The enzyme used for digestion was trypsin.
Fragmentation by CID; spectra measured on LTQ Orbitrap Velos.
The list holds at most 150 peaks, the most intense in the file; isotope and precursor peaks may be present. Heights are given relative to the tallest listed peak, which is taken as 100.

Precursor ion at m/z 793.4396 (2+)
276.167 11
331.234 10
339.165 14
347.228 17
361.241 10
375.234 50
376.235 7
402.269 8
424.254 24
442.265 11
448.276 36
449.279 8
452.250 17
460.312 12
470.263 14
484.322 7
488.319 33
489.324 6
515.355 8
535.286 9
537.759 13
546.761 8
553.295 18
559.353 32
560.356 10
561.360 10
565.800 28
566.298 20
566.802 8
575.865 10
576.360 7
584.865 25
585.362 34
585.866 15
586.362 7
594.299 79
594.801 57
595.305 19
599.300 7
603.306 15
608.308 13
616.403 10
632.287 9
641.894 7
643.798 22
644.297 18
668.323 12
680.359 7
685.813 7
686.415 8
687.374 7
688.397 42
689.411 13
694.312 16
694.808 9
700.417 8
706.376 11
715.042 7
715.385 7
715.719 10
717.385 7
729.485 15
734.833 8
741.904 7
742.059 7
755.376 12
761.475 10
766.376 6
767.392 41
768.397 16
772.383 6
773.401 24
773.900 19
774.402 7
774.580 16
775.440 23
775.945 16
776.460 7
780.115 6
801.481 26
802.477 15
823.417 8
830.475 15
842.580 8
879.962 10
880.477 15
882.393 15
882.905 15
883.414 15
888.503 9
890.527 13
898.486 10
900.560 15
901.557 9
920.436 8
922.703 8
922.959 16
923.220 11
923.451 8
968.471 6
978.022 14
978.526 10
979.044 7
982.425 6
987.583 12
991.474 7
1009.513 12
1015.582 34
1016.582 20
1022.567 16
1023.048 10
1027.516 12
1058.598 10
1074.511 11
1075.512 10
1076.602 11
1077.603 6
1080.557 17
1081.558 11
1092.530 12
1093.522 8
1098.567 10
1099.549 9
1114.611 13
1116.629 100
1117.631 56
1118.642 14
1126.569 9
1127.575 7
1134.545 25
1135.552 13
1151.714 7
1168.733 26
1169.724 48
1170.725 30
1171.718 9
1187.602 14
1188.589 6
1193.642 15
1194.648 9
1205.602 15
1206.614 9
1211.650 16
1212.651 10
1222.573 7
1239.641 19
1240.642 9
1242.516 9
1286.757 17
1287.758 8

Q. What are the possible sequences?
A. EGIGITDVLEAIVTR 99%

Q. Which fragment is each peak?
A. y2 (276.167), b4-H2O (339.165), y3 (375.234), y3 13C (376.235), y8-NH3²⁺ (442.265), b5-H2O (452.250), b5 (470.263), y4 (488.319), y4 13C (489.324), b6-H2O (553.295), y5 (559.353), y5 13C (560.356), b7-H2O (668.323), y6 (688.397), y13²⁺ (700.417), b8-H2O (767.392), b8-H2O 13C (768.397), y7 (801.481), y7 13C (802.477), b9-H2O (880.477), b9 (898.486), y8 (900.560), y8 13C (901.557), b10-H2O (1009.513), y9 (1015.582), y9 13C (1016.582), b10 (1027.516), b11-H2O (1080.557), b11-H2O 13C (1081.558), b11 (1098.567), y10 (1116.629), y10 13C (1117.631), y10 13C2 (1118.642), b12-H2O (1193.642), b12-H2O 13C (1194.648), b12 (1211.650), b12 13C (1212.651)